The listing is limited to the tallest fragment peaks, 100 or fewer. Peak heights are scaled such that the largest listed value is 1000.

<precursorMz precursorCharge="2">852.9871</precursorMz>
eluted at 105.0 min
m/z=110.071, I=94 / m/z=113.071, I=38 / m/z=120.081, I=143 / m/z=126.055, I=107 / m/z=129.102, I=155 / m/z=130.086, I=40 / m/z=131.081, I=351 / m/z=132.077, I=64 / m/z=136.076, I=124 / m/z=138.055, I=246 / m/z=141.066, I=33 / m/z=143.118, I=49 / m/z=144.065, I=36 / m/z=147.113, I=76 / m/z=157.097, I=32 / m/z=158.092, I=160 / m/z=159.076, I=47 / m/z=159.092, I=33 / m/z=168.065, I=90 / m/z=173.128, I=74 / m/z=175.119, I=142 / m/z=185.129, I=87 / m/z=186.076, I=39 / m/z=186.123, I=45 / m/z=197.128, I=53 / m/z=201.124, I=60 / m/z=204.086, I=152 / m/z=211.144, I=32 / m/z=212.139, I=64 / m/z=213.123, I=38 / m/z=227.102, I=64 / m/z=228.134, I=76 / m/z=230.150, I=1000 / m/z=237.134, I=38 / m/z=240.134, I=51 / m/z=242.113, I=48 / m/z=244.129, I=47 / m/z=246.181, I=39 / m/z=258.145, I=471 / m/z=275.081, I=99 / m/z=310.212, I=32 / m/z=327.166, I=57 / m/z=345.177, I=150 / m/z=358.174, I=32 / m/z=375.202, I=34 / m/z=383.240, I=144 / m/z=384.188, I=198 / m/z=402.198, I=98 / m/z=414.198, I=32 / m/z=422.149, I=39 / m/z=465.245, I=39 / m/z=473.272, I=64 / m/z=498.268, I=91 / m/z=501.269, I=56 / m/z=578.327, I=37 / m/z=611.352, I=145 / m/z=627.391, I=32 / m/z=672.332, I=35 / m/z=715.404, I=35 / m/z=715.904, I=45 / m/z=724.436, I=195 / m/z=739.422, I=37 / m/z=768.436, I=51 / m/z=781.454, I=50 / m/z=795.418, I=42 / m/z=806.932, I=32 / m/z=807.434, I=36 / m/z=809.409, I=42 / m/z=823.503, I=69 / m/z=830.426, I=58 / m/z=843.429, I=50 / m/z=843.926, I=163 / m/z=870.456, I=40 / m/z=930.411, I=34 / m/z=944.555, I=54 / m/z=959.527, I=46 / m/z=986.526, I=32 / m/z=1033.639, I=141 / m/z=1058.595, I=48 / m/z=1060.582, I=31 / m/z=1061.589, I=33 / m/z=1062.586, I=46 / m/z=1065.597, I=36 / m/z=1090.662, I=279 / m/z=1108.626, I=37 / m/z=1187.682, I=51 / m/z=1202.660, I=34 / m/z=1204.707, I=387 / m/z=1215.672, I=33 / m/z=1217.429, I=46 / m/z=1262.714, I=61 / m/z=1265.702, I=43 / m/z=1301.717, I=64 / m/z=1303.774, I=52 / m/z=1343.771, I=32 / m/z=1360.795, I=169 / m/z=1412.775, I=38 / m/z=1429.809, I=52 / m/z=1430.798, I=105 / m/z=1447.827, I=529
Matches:
1. (+57.02)-TVSGVNGPLVILDHVK, probability 75%
Neutral mass: 1703.960 Da
Peak identities: 110.071 (immonium H); 129.102 (y1-H2O); 130.086 (y1-NH3); 131.081 (a1); 147.113 (y1); 157.097 (int GV); 159.076 (b1); 211.144 (int PL); 230.150 (a2); 237.134 (int HV); 240.134 (b2-H2O); 244.129 (int VSG); 246.181 (y2); 258.145 (b2); 310.212 (int PLV); 327.166 (b3-H2O); 345.177 (b3); 358.174 (int SGVN); 383.240 (y3); 384.188 (b4-H2O); 402.198 (b4); 465.245 (int LDHV); 473.272 (a5); 498.268 (y4); 501.269 (b5); 611.352 (y5); 672.332 (b7); 715.904 (y14-NH3++); 724.436 (y6); 823.503 (y7); 1033.639 (y9); 1090.662 (y10); 1187.682 (y11-NH3); 1204.707 (y11); 1303.774 (y12); 1343.771 (y13-NH3); 1360.795 (y13); 1429.809 (y14-H2O); 1430.798 (y14-NH3); 1447.827 (y14)

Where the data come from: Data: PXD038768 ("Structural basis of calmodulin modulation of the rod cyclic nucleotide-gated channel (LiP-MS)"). The sample was sourced from Bos taurus. The digest was prepared with trypsin. The instrument in this experiment was Orbitrap Exploris 480; ions were fragmented by HCD.